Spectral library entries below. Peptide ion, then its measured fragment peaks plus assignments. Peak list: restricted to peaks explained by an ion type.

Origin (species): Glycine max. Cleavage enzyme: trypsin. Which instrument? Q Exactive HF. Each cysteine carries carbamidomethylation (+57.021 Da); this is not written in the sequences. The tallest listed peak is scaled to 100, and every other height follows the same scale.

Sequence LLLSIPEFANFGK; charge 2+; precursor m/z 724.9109
1022.530(6%) [y9]
909.445(87%) [y8]
683.349(21%) [y6]
559.251(12%) [internal PEFAN]
465.243(20%) [y4]
445.205(6%) [internal PEFA]
427.289(17%) [b4]
409.279(36%) [b4-18]
374.172(13%) [internal PEF]
351.203(30%) [y3]
340.258(13%) [b3]
333.154(7%) [internal FAN]
314.206(18%) [internal LLS]
296.197(48%) [internal LLS-18]
227.175(100%) [b2]
227.102(19%) [internal PE]
211.144(5%) [internal IP]
204.134(5%) [y2]
201.123(70%) [internal LS]
199.180(97%) [a2]
183.149(8%) [internal IP-28]
173.128(14%) [internal LS-28]
147.112(27%) [y1]
130.086(15%) [y1-17]
129.102(42%) [y1-18]
120.081(93%) [immonium F]
102.056(14%) [immonium E]
Certainty: 0.99

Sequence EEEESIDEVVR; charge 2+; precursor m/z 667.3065
1075.534(34%) [y9]
946.480(32%) [y8]
928.467(12%) [y8-18]
817.444(77%) [y7]
730.408(58%) [y6]
617.325(95%) [y5]
502.300(39%) [y4]
373.255(24%) [y3]
370.124(25%) [b3-18]
274.187(18%) [y2]
259.093(58%) [b2]
257.161(7%) [y2-17]
245.077(6%) [internal DE]
241.082(100%) [b2-18]
231.097(50%) [a2]
227.066(5%) [internal DE-18]
201.123(20%) [internal SI]
175.119(60%) [y1]
173.128(31%) [internal SI-28]
158.093(6%) [y1-17]
102.055(95%) [a1]
Certainty: 0.99

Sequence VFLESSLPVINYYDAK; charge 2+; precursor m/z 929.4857
1369.698(12%) [y12]
1082.557(100%) [y9]
886.432(26%) [y7]
773.343(14%) [y6]
496.243(13%) [y4]
360.229(12%) [b3]
310.214(13%) [internal LPV]
279.096(10%) [internal YD]
278.112(8%) [internal NY]
261.159(28%) [internal FL]
247.144(79%) [b2]
243.134(15%) [internal LE]
233.165(11%) [internal FL-28]
225.121(6%) [internal LE-18]
219.149(57%) [a2]
218.149(11%) [y2]
215.139(12%) [internal LE-28]
211.144(14%) [internal LP]
201.123(12%) [y2-17]
197.128(30%) [internal PV]
183.149(8%) [internal LP-28]
169.133(10%) [internal PV-28]
147.112(16%) [y1]
136.076(55%) [immonium Y]
130.086(10%) [y1-17]
129.102(29%) [y1-18]
Certainty: 0.99